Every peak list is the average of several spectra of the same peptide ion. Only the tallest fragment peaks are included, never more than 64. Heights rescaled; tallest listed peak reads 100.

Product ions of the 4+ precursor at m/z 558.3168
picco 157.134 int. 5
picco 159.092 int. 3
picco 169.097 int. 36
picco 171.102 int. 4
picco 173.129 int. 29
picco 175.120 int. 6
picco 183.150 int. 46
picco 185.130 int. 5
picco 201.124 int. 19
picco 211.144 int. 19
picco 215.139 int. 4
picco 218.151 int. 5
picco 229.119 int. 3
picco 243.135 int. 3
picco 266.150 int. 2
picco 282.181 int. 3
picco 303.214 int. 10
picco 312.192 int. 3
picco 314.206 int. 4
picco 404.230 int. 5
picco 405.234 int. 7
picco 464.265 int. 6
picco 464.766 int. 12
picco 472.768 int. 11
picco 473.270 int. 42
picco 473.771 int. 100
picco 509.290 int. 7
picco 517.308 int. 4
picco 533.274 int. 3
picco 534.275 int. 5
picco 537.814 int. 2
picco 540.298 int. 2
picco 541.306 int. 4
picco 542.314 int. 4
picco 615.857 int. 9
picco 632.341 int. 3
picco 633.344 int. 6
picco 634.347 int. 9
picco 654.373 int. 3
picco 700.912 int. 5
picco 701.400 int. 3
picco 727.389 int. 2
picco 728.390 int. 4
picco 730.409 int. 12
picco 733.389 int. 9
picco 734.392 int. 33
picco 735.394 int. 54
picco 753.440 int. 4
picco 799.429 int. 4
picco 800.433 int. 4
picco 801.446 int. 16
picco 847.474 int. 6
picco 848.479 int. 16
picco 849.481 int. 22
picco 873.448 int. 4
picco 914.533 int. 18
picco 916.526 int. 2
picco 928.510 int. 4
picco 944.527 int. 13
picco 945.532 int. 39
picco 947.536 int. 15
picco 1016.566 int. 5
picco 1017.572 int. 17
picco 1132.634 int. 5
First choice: PIAVYGAGTGLGVAHLVHVDKR
Match confidence: high
PTMs: none
Intensity explained: 16%
Cleavages seen: 10 of 21
Protein match: Glucokinase (glk, P0A6V8)
Position in protein: 129-150
Residues whose order the peaks leave open: P1-I2, V4-T9, G10-L11, G12-V13, A14-L16, V19-D20
Assignments:
175.120,y1 +R
303.214,y2 +K
517.308,y4 +VD
654.373,y5 +H
753.440,y6 +V
537.814,y9^2 +AHL
615.857,y11^2 +GV
700.912,y13^2 +GL
211.144,b2 +PI
282.181,b3 +A
730.409,b16-H2O^2
183.150,a2

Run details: Organism: Escherichia coli. The experiment used HCD for fragmentation.